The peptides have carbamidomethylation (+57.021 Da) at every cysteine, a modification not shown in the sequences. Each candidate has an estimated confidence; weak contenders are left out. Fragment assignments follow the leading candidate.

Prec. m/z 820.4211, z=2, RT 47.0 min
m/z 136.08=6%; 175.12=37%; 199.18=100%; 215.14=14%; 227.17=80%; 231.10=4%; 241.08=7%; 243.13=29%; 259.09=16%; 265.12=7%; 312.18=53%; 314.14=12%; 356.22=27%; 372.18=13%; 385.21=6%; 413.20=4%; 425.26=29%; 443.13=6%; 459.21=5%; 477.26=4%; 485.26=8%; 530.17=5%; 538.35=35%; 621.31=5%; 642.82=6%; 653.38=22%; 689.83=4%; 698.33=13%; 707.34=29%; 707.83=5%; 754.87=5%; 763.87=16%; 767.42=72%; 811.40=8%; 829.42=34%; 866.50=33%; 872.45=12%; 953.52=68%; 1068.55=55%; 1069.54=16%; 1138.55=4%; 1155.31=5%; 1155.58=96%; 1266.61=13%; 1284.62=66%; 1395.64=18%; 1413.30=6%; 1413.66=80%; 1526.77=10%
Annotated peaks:
y1+: 175.12
y2+: 312.18
y3+: 425.26
y4+: 538.35
y5+: 653.38
y6+: 767.42
y7+: 866.50
y8+: 953.52
y8++: 477.26
y9+: 1068.55
y10+: 1155.58
y11+: 1284.62
y11++: 642.82
y12+: 1413.66
y12++: 707.34
y13+: 1526.77
y13++: 763.87
b2+: 227.17
b3+: 356.22
b4+: 485.26
y10-NH3+: 1138.55
y11-H2O+: 1266.61
y12-H2O+: 1395.64
y12-H2O++: 698.33
y13-H2O++: 754.87
a2+: 199.18
parent-H2O++: 811.40
int. LE-CO: 215.14
int. EE-CO: 231.10
int. EE-H2O: 241.08
int. LE: 243.13
int. EE: 259.09
int. LEE: 372.18
int. LEES: 459.21
Peptide matches:
1) ILEESDSVNDLIHR (confidence 0.99)
Mods: none
Molecular formula: C69H114N20O26
Monoisotopic mass: 1638.8213 Da
Intensity explained: 89%
Bonds covered: 13 of 13
Organism: Brucella abortus

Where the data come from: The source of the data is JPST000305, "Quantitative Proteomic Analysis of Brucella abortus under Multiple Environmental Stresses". Organism: Brucella abortus. Sample details: strain: 104-M; material: cells. Proteolytic enzyme: trypsin. Note that the instrument was Q Exactive.